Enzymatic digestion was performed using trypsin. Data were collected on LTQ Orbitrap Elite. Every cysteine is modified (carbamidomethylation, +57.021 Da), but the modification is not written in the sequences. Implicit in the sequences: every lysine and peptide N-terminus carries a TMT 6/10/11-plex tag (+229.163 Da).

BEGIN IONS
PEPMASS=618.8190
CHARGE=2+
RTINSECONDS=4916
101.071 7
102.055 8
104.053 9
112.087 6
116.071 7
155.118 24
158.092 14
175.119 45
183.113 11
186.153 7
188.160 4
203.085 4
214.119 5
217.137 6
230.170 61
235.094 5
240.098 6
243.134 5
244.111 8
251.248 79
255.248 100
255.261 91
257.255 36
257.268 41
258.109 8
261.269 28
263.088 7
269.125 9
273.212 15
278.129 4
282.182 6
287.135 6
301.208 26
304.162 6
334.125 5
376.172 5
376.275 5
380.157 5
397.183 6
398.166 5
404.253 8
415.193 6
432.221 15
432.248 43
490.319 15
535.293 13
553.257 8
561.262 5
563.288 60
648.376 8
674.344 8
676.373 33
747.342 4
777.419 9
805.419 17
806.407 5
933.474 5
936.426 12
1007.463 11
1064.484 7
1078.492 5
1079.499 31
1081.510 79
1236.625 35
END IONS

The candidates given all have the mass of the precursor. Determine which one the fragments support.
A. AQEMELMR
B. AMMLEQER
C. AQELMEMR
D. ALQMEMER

AMMLEQER, labeled B. Counting the matched b and y ions gives 3 for A, 12 for B, 3 for C and 5 for D.

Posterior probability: 0.99
Matched peaks: y1 175.119, y2 304.162, y3 432.221, y4 561.262, y5 674.344, y7 936.426, b1 301.208, b2 432.248, b3 563.288, b4 676.373, b5 805.419, b6 933.474, y1-NH3 158.092, y2-NH3 287.135, y3-NH3 415.193, a1 273.212, a2 404.253, a3 535.293, a4 648.376, a5 777.419, p 1236.625, int(MML) 376.172, immonium Q 101.071, immonium E 102.055, immonium M 104.053, immonium R-NH3 112.087, cleaved tag 230.170